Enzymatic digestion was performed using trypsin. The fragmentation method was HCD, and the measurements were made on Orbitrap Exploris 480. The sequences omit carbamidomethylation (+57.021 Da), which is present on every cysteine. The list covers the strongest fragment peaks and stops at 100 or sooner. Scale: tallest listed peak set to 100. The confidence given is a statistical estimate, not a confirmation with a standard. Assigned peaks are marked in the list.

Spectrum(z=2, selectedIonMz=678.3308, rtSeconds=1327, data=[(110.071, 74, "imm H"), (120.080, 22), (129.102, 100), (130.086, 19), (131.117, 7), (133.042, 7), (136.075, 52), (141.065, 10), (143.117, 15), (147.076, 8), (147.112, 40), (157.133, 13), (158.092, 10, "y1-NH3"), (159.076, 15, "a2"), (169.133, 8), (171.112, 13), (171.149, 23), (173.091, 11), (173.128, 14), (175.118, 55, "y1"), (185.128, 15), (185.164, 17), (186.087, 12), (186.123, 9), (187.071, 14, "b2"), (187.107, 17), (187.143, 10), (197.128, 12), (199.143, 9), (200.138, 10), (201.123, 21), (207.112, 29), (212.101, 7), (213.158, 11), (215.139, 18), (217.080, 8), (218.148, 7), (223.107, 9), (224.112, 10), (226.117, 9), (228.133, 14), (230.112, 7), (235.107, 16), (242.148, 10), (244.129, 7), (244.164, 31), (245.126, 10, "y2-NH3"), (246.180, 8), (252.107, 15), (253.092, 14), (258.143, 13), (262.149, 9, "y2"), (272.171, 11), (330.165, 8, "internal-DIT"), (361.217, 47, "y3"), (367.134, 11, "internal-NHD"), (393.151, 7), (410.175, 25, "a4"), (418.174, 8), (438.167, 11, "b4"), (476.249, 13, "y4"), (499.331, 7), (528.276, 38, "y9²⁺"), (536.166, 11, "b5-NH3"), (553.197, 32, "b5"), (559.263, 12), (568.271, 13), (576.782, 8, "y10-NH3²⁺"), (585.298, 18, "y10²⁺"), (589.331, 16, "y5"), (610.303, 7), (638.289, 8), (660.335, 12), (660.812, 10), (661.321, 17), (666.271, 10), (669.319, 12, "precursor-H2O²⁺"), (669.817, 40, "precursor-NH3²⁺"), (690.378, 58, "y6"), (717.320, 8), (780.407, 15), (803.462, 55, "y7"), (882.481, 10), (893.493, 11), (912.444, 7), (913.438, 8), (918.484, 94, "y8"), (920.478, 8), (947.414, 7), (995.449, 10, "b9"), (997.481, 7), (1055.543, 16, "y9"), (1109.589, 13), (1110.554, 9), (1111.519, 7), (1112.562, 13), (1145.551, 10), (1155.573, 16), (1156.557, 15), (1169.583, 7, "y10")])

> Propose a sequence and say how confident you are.
GENHDITLDVSR
Probability: 99%

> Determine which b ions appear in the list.
b2, b4, b5 and b9.

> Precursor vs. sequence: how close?
The mass error is -0.5 ppm, as the calculated m/z is 678.3311.